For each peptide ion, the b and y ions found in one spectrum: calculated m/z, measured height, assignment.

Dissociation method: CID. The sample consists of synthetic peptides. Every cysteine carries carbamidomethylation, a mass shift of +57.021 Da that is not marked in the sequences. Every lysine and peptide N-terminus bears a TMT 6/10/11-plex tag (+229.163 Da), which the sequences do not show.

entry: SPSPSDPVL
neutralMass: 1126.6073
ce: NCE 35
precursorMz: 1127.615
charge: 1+
mz_values: [501.2870, 627.3348, 685.3718, 800.3987, 811.4196, 996.5200]
intensity_values: [3, 2, 1, 100, 7, 7]
ion: ["b3", "y6", "b5", "b6", "y8", "b8"]

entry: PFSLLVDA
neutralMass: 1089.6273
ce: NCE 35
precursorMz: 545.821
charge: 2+
mz_values: [205.0819, 304.1503, 417.2344, 474.2914, 530.3184, 617.3505, 674.4075, 787.4915, 886.5599, 1001.5869]
intensity_values: [35, 14, 6, 6, 10, 2, 16, 49, 100, 4]
ion: ["y2", "y3", "y4", "b2", "y5", "y6", "b4", "b5", "b6", "b7"]

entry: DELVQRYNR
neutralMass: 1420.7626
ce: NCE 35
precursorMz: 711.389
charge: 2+
mz_values: [345.1971, 452.2252, 474.2397, 474.7723, 485.7796, 539.2936, 567.3113, 587.3238, 608.3263, 624.3327, 686.3922, 736.3849, 814.4508, 835.4533, 948.5374, 970.5519, 1077.5800, 1133.6152, 1247.6582]
intensity_values: [17, 5, 13, 4, 3, 100, 2, 5, 2, 13, 6, 2, 4, 2, 6, 3, 12, 1, 10]
ion: ["b1", "y3", "b2", "y7(2+)", "b6(2+)", "y8(2+)", "b7(2+)", "b3", "y4", "b8(2+)", "b4", "y5", "b5", "y6", "y7", "b6", "y8", "b7", "b8"]

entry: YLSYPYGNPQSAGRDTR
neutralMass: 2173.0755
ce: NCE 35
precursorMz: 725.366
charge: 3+
mz_values: [276.1666, 393.2336, 506.3176, 593.3496, 661.3158, 675.3533, 709.8422, 756.4130, 791.3738, 834.8899, 891.4319, 892.4519, 949.9653, 1000.4892, 1016.5291, 1187.5934]
intensity_values: [30, 3, 3, 3, 1, 1, 7, 6, 1, 1, 4, 3, 100, 4, 1, 3]
ion: ["y2", "b1", "b2", "b3", "y12(2+)", "y6", "y13(2+)", "b4", "y14(2+)", "y15(2+)", "y16(2+)", "b14(2+)", "b15(2+)", "b16(2+)", "b6", "b8"]

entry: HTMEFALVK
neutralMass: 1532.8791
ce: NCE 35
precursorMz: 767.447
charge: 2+
mz_values: [330.2363, 364.6836, 367.2291, 376.2757, 438.2178, 468.2768, 473.7363, 475.3441, 530.2784, 533.8121, 579.8126, 584.3359, 588.4282, 599.3173, 659.4653, 728.3599, 806.5338, 875.4283, 935.5764, 946.4654, 1059.5494, 1066.6168, 1158.6179, 1167.6646]
intensity_values: [3, 2, 19, 100, 5, 12, 19, 21, 3, 3, 14, 2, 29, 16, 24, 62, 35, 19, 20, 38, 26, 25, 45, 45]
ion: ["y4(2+)", "b4(2+)", "b1", "y1", "b5(2+)", "b2", "b6(2+)", "y2", "b7(2+)", "y7(2+)", "b8(2+)", "y8(2+)", "y3", "b3", "y4", "b4", "y5", "b5", "y6", "b6", "b7", "y7", "b8", "y8"]

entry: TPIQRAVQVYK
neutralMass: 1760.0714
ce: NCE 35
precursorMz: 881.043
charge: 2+
mz_values: [331.2179, 376.2757, 413.2608, 498.3136, 539.3391, 541.3547, 546.8400, 562.3429, 610.8693, 611.8771, 638.4075, 667.4113, 669.4133, 693.4088, 715.9377, 766.4661, 825.5144, 865.5345, 896.5515, 936.5716, 995.6199, 1092.6727, 1123.6785, 1220.7313, 1222.7469, 1333.8153, 1385.8103, 1430.8680]
intensity_values: [29, 50, 1, 2, 72, 7, 3, 19, 4, 17, 33, 3, 9, 23, 86, 39, 18, 20, 5, 31, 26, 9, 23, 6, 40, 1, 54, 100]
ion: ["b1", "y1", "b5(2+)", "b7(2+)", "y2", "b3", "y7(2+)", "b8(2+)", "y8(2+)", "b9(2+)", "y3", "y9(2+)", "b4", "b10(2+)", "y10(2+)", "y4", "b5", "y5", "b6", "y6", "b7", "y7", "b8", "y8", "b9", "y9", "b10", "y10"]

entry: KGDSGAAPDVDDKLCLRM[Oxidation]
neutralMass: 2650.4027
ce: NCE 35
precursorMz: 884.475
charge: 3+
mz_values: [380.2419, 487.7872, 523.3057, 533.3091, 587.4281, 590.8226, 629.3456, 697.8703, 736.3933, 759.4765, 793.9067, 803.9102, 839.4287, 874.9473, 946.9740, 1045.6042, 1257.6840, 1471.7793, 1586.8063]
intensity_values: [14, 29, 14, 57, 14, 43, 29, 57, 29, 100, 14, 14, 29, 14, 57, 29, 71, 29, 29]
ion: ["b3(2+)", "b6(2+)", "b7(2+)", "y6(2+)", "b1", "y7(2+)", "b9(2+)", "y9(2+)", "b11(2+)", "b3", "b12(2+)", "y11(2+)", "y12(2+)", "y13(2+)", "y15(2+)", "b7", "b9", "b11", "b12"]

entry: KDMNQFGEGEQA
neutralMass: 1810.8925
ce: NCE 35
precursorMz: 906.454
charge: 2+
mz_values: [347.1561, 587.4281, 590.2416, 611.8364, 640.3471, 702.4550, 704.8684, 733.3792, 737.3101, 797.9004, 833.4955, 861.9297, 865.3687, 947.5385, 1075.5970, 1110.4520, 1222.6654, 1225.4790, 1279.6869, 1408.7295, 1465.7510, 1594.7936]
intensity_values: [2, 11, 6, 16, 19, 43, 59, 76, 6, 79, 7, 100, 3, 13, 20, 5, 18, 1, 6, 5, 7, 6]
ion: ["y3", "b1", "y6", "b6(2+)", "b7(2+)", "b2", "b8(2+)", "b9(2+)", "y7", "b10(2+)", "b3", "b11(2+)", "y8", "b4", "b5", "y10", "b6", "y11", "b7", "b8", "b9", "b10"]

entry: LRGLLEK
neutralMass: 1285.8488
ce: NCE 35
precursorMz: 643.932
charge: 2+
mz_values: [343.2543, 376.2757, 456.2974, 472.8082, 499.3554, 505.3183, 556.3768, 618.4024, 731.4865, 782.5450, 788.5079, 911.5876, 944.6090]
intensity_values: [20, 100, 20, 10, 30, 20, 30, 20, 10, 20, 80, 80, 10]
ion: ["b1", "y1", "b6(2+)", "y6(2+)", "b2", "y2", "b3", "y3", "y4", "b5", "y5", "b6", "y6"]

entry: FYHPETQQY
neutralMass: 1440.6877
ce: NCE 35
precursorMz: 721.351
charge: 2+
mz_values: [310.1397, 377.2386, 438.1983, 452.2318, 502.7556, 539.2460, 540.3019, 566.7849, 630.8141, 668.2886, 677.3608, 765.3414, 774.4136, 902.4003, 903.4562, 1004.5039, 1132.5625]
intensity_values: [4, 1, 3, 6, 3, 4, 11, 14, 100, 5, 45, 29, 1, 2, 14, 5, 7]
ion: ["y2", "b1", "y3", "b5(2+)", "b6(2+)", "y4", "b2", "b7(2+)", "b8(2+)", "y5", "b3", "y6", "b4", "y7", "b5", "b6", "b7"]

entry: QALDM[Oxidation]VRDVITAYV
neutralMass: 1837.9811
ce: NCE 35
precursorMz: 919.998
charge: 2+
mz_values: [358.2288, 429.2659, 542.3500, 587.8080, 637.3422, 657.3769, 693.8843, 705.8685, 744.4081, 780.4138, 804.4123, 861.4583, 1182.6188]
intensity_values: [6, 6, 6, 18, 6, 53, 18, 6, 24, 82, 12, 100, 24]
ion: ["b1", "b2", "b3", "b8(2+)", "b9(2+)", "b4", "b10(2+)", "y12(2+)", "b11(2+)", "y7", "b5", "b13(2+)", "y10"]